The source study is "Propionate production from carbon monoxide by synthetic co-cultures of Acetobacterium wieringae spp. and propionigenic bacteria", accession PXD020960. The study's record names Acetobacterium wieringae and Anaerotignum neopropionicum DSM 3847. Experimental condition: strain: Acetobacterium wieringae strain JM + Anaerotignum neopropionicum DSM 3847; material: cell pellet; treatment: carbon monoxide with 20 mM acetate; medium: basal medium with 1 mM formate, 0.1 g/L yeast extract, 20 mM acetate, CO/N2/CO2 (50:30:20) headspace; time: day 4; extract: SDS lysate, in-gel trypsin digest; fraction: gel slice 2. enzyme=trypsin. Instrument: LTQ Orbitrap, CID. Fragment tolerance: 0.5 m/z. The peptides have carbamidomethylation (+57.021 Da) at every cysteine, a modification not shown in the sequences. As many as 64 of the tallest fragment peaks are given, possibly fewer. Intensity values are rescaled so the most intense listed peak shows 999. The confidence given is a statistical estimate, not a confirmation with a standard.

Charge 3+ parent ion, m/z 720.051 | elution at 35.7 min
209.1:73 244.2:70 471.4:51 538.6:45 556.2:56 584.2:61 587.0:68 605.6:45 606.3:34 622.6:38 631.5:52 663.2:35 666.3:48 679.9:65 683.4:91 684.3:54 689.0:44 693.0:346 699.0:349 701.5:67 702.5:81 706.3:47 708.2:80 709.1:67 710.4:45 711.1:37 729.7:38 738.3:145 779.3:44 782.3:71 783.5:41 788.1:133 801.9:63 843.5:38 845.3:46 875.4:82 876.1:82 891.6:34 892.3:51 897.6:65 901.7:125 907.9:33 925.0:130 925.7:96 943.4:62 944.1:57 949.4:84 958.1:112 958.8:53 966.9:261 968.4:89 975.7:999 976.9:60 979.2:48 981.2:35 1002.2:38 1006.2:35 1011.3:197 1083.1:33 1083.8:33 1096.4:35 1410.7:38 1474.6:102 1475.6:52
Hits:
* HATVFKPFM(+15.99)DADVVINLPK (prob. 0.99)
PTMs: oxidation on M9; Molecular formula: C100H156N24O27S; Monoisotopic mass: 2157.1292 Da; Bonds covered: 14 of 18; Stretches of unproven order: P7-D10, P18-K19
Assigned peaks: 209.1 [b2], 244.2 [y2], 471.4 [y4], 556.2 [b5], 631.5 [b11++], 683.4 [y6], 689.0 [b12++], 738.3 [b13++ or y13++], 782.3 [y7], 783.5 [y7 M+1], 788.1 [b14++], 801.9 [y14++], 875.4 [y15++], 897.6 [y8], 901.7 [b16++], 925.0 [y16++], 949.4 [b17-NH3++ or b17-H2O++], 958.1 [b17++], 966.9 [y17-NH3++ or y17-H2O++], 968.4 [y9], 975.7 [y17++], 1011.3 [y18++], 1474.6 [y13]